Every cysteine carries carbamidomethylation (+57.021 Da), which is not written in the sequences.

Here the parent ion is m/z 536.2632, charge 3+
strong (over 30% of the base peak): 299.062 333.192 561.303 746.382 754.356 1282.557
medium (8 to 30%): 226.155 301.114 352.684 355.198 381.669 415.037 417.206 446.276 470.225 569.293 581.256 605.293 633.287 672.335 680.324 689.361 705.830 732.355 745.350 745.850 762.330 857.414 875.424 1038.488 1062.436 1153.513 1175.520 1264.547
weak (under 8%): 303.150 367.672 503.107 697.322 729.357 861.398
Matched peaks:
226.155 int. PK
301.114 int. GQD
333.192 y2+
355.198 int. PKE
446.276 y3+
470.225 int. PKED
561.303 y4+
569.293 b5+
581.256 b10++
633.287 int. PKEDY
672.335 y5-NH3+
689.361 y5+
697.322 y11-NH3++
705.830 y11++
729.357 y6-NH3+
732.355 b6+
745.350 y12-H2O++
745.850 y12-NH3++
746.382 y6+
754.356 y12++
762.330 int. PKEDYE
857.414 y7-H2O+
861.398 b7+
875.424 y7+
1038.488 y8+
1153.513 y9+
1264.547 y10-H2O+
1282.557 y10+
Top hit: VPKEDYEGQDLWK (prob. 99%)
PTMs: none | Calculated mass: 1605.7675 Da | Cleavages seen: 11 of 12 | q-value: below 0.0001 | Taxon: Chaetomium thermophilum | Residues the ladder does not order: W12-K13

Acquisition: The sample derives from Thermochaetoides thermophila. Mitochondrial complex I was purified from the thermophilic fungus Chaetomium thermophilum for a cryo-EM structure study. A single proteomic run checks the protein composition of the purified complex. Recorded for this sample: material: purified mitochondrial complex I. The protease used was trypsin. Acquisition details: instrument Orbitrap Fusion Lumos, fragmentation HCD.